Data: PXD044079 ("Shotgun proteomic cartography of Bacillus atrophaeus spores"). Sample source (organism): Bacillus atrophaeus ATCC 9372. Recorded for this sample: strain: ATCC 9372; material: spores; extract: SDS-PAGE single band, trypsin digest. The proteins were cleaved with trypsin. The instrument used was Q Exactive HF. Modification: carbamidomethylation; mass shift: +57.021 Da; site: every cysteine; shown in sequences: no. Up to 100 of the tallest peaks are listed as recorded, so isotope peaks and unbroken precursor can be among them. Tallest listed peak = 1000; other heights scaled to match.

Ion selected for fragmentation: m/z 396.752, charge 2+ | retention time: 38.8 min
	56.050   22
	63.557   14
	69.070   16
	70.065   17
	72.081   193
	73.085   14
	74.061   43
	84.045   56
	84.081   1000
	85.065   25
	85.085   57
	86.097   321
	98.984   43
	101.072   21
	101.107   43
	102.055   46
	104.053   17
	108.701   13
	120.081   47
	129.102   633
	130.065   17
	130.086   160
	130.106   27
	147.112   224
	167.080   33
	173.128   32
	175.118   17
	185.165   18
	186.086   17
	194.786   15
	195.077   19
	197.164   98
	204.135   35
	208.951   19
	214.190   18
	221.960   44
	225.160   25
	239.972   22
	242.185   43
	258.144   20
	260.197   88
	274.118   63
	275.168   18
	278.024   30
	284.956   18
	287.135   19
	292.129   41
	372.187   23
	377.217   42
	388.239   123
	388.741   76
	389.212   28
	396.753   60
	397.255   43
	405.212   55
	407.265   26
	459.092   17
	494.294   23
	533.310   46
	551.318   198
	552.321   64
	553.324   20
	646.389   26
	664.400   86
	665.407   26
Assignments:
- 84.08: imm. K-NH3
- 129.10: y1-H2O
- 86.10: imm. L/I
- 147.11: y1
- 551.32: y5
- 130.09: y1-NH3
- 388.24: precursor-NH3^2
- 260.20: y2
- 664.40: y6
- 388.74: precursor-NH3^2 13C
- 552.32: y5 13C
- 274.12: GSF-H2O internal
- 396.75: precursor^2
- 85.09: imm. K-NH3 13C
- 405.21: IGSF internal
- 120.08: imm. F
- 533.31: b5
- 397.26: precursor^2 13C
- 101.11: a1
- 242.19: b2
- 292.13: GSF internal
- 130.11: y1-H2O 13C
- 665.41: y6 13C
- 407.27: y3
- 646.39: b6
- 225.16: b2-NH3
- 494.29: y4
- 553.32: y5 13C2
- 258.14: IGS internal
- 214.19: a2
Interpretation: KIGSFLK
Match probability: 99%
Modifications: none; Calculated mass: 791.4905 Da; Protein: Processing protease (BATR1942_06235, A0ABM5LWW2); Residues: 363-369; Species: Bacillus atrophaeus; Measured neutral mass: 791.489 Da; Residues whose order the peaks leave open: none